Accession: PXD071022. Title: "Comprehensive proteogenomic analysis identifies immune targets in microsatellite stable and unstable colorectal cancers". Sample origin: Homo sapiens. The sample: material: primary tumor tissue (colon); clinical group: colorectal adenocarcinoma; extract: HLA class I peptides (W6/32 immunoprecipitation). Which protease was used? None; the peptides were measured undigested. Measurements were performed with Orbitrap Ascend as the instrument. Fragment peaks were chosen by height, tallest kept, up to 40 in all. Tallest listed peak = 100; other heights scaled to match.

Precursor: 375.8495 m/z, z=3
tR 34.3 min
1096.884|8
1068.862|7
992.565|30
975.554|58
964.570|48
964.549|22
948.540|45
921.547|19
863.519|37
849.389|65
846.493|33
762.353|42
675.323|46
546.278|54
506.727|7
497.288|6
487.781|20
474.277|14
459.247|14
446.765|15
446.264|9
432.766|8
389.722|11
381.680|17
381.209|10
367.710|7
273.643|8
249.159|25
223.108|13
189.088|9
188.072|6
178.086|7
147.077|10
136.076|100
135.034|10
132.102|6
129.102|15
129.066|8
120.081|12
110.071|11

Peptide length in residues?
Residue count: 9.

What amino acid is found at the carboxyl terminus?
F (phenylalanine).

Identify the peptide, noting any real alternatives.
LYSSESHRF (prob. 99%)

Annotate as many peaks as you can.
* 110.071 = H immonium
* 120.081 = F immonium
* 136.076 = Y immonium
* 249.159 = a2
* 273.643 = y4^2
* 381.680 = y6^2
* 459.247 = y3
* 506.727 = y8^2
* 546.278 = y4
* 675.323 = y5
* 762.353 = y6
* 849.389 = y7

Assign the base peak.
m/z 136.076 is assigned as Y immonium, that is, the immonium ion of tyrosine.

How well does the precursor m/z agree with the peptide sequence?
The mass error is +1.4 ppm, as the calculated m/z is 375.8490.

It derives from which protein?
Phosphatidylinositol-3,5-bisphosphate 3-phosphatase MTMR6 (MTMR6, Q9Y217), residues 472 to 480.